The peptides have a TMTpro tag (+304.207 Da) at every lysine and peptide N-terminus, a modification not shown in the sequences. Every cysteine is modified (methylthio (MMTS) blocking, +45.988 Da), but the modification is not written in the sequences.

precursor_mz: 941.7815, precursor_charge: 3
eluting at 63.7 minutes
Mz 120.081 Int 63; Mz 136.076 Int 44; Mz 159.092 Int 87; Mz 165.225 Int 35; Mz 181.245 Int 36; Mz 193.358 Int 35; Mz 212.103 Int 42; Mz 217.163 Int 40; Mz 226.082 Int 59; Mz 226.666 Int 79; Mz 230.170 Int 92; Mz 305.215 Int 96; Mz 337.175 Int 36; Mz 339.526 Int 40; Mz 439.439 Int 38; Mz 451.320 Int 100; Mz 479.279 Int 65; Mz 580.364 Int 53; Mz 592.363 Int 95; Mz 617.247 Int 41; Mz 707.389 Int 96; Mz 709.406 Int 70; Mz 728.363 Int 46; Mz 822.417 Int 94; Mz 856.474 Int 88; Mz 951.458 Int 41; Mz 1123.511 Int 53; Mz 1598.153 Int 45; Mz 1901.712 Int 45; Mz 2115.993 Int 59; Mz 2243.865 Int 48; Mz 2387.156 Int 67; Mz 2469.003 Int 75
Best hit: SSLDDEGDTQNIDSWFEEK - 99%
PTMs: only the fixed ones | Calculated monoisotopic mass: 2822.3380 Da | Share of listed intensity explained: 50% | Bonds covered: 10 of 18 | From protein: Targeting protein for Xklp2 (TPX2, Q9ULW0) | Taxon: Homo sapiens | Measured neutral mass: 2822.323 Da | Order not fixed by the main ion series: S1-S2, G7-D8, T9-W15
Interpreted peaks:
| m/z | ion |
|---|---|
| 120.081 | immonium F |
| 159.092 | immonium W |
| 305.215 | intact tag |
| 451.320 | y1 |
| 479.279 | b2 |
| 580.364 | y2 |
| 592.363 | b3 |
| 707.389 | b4 |
| 709.406 | y3 |
| 822.417 | b5 |
| 856.474 | y4 |
| 951.458 | b6 |
| 1123.511 | b8 |

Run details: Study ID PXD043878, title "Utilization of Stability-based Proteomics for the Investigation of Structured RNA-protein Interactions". The sample material stems from Homo sapiens. The sample: strain: LNCaP; material: nuclear lysate. Cleaved with trypsin. The instrument was Orbitrap Exploris 480, and the fragmentation method was HCD.